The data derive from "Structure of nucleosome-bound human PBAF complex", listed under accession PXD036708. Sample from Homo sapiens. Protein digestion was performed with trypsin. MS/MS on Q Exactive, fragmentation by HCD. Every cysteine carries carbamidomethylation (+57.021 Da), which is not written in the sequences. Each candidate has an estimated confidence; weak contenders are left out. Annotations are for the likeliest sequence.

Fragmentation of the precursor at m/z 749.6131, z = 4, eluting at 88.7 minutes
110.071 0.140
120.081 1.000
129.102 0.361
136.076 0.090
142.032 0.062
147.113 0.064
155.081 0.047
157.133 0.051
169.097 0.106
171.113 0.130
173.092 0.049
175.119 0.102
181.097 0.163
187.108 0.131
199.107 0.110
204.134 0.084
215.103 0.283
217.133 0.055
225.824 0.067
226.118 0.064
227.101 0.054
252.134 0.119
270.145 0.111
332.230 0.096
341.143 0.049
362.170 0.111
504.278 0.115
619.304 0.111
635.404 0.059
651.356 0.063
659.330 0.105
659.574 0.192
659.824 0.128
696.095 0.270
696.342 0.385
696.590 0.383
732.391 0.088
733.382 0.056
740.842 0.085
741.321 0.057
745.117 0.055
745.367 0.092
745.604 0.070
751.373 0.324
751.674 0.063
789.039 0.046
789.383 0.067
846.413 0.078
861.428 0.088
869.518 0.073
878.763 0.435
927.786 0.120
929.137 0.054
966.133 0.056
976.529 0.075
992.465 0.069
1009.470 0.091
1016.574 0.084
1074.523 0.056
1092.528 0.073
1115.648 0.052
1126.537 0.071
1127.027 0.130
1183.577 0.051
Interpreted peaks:
m/z 147.113: y1
m/z 204.134: y2
m/z 332.230: y3
m/z 504.278: y5
m/z 619.304: y6
m/z 732.391: y7
m/z 861.428: y8
m/z 992.465: y9
m/z 1126.537: y21 2+
m/z 789.039: y22 3+
m/z 846.413: y24 3+
m/z 878.763: y25 3+
m/z 927.786: y26 3+
m/z 696.095: y26 4+
m/z 966.133: y27 3+
m/z 215.103: b2
m/z 362.170: b3
m/z 129.102: y1-H2O
m/z 187.108: a2
m/z 745.117: parent-H2O 4+
m/z 745.367: parent-NH3 4+
m/z 252.134: int. PTA-H2O
m/z 270.145: int. PTA
m/z 120.081: immonium F
m/z 696.342: y26 4+ isotope
m/z 696.590: y26 4+ 2nd isotope
Candidates:
* VDFPTAIGMVVERDDGSTLMEIDGDKGK - 99%
Modifications: none | Chemical formula: C127H207N33O46S2 | Calculated monoisotopic mass: 2994.4314 Da | Intensity explained: 59% | Backbone bonds with an ion: 14 of 27 | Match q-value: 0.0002 | Protein match: Actin-like protein 6A (ACTL6A, O96019) | Residues the ladder does not order: T5-A6, G8-L19, G24-D25